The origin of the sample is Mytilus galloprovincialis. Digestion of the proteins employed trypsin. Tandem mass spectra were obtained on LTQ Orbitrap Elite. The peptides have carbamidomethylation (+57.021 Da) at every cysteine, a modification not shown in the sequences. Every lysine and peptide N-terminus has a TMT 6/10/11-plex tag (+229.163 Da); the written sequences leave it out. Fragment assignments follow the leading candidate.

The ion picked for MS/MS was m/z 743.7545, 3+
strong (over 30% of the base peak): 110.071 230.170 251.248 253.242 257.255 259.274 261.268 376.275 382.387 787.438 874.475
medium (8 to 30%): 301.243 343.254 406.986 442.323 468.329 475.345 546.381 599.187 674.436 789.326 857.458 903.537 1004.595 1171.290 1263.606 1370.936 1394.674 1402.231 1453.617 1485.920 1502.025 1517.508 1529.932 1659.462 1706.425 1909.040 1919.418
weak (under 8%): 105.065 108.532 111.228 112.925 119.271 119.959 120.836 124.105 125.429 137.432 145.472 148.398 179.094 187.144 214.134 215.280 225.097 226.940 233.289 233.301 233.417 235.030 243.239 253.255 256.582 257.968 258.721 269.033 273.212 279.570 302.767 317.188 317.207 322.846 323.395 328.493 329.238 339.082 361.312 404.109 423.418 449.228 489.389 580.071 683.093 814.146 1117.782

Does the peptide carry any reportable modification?
None.

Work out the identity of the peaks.
| m/z | ion |
|---|---|
| 110.071 | H immonium |
| 230.170 | tag ion |
| 343.254 | b1 |
| 376.275 | y1 |
| 442.323 | b2 |
| 475.345 | y2 |
| 546.381 | y3 |
| 674.436 | y4 |
| 787.438 | b5 |
| 874.475 | b6 |
| 903.537 | y6 |
| 1004.595 | y7 |

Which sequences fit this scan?
LVTEDSHTITTQQAVK (prob. 99%)

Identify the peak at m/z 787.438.
The signal at m/z 787.438 corresponds to b5, namely the first 5 residues (LVTED), charge 1+.

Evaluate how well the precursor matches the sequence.
By calculation the m/z is 743.7545, which means an error of -0.1 ppm.